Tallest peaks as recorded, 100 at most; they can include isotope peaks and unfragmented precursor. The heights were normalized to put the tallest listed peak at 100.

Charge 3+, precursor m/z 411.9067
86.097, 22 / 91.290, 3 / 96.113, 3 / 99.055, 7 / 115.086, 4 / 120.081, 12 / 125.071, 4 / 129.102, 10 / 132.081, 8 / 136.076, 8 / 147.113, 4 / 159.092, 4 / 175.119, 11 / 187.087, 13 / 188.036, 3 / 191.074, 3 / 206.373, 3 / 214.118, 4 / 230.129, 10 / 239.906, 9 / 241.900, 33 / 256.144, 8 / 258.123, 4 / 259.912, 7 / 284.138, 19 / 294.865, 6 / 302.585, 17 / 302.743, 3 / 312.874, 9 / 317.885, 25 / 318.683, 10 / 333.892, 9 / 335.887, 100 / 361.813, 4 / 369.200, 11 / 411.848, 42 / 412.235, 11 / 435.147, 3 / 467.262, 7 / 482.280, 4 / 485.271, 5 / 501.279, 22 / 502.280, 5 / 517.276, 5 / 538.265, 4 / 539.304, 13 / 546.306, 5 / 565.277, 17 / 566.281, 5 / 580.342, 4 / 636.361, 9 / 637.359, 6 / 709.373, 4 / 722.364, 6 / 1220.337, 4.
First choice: ENKLIPGIGHR
Chance of being right: 99%
Modified residues: none; Error: -0.6 ppm; Explained intensity: 17%; Protein: ATP citrate synthase (ASPBRDRAFT_113236, A0A1L9V0Q9); Position in protein: 511-521
Identified fragments:
ion	m/z
imm L/I	86.097
y1	175.119
y6^2+	318.683
y3	369.200
b4-H2O	467.262
y4	482.280
b4	485.271
y5	539.304
b5-H2O	580.342
y6	636.361
y6 M+1	637.359

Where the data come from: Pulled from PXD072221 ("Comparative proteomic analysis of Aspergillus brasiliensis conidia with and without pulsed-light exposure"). The material is from Aspergillus brasiliensis CBS 101740. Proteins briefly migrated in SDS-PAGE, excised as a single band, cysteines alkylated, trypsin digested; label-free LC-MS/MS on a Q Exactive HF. Recorded for this sample: strain: CBS 101740; material: conidia; treatment: untreated control; dose: 0 J/cm2. Protein cleavage by trypsin. MS used: Q Exactive HF.